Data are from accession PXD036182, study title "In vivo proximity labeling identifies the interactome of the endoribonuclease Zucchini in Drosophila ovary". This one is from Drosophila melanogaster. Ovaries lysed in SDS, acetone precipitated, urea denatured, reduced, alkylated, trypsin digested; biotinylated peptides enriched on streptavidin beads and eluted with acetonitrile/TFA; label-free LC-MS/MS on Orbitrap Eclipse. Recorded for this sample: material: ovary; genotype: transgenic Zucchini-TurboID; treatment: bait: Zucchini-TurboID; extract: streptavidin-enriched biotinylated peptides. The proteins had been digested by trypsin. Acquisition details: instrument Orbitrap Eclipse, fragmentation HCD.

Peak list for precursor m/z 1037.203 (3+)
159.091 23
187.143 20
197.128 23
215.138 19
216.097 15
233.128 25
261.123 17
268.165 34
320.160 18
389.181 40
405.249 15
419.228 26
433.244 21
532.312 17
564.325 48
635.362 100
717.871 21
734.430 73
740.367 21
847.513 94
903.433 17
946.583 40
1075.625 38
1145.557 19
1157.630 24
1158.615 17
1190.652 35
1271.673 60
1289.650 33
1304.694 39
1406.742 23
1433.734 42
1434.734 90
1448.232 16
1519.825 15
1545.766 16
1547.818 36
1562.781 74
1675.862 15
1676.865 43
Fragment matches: 564.325 = y5, 635.362 = y6, 734.430 = y7, 847.513 = y8, 946.583 = y9, 1075.625 = y10, 1190.652 = y11, 1304.694 = y12, 1433.734 = y13, 1562.781 = y14, 1675.862 = y15, 1289.650 = y23^2, 1448.232 = y26^2, 215.138 = b2, 433.244 = b4, 532.312 = b5, 1157.630 = b11, 1271.673 = b12, 1434.734 = b13, 717.871 = b13^2, 1547.818 = b14, 1676.865 = b15, 1545.766 = y14-NH3, 197.128 = b2-H2O, 268.165 = b3-H2O, 187.143 = a2, 405.249 = a4, 1406.742 = a13, 1519.825 = a14, 320.160 = TAF internal, 419.228 = TAFV internal
Plausible peptides:
* ITAFVPRDGSLNYIEENDEVLVAGFGRK | 99%
Mods: none
Elemental formula: C139H217N37O44
Explained intensity: 86%
Bonds covered: 16 of 27
Measured neutral mass: 3108.587 Da
Residues the ladder does not order: I1-T2, A3-F4, P6-L11, G24-K28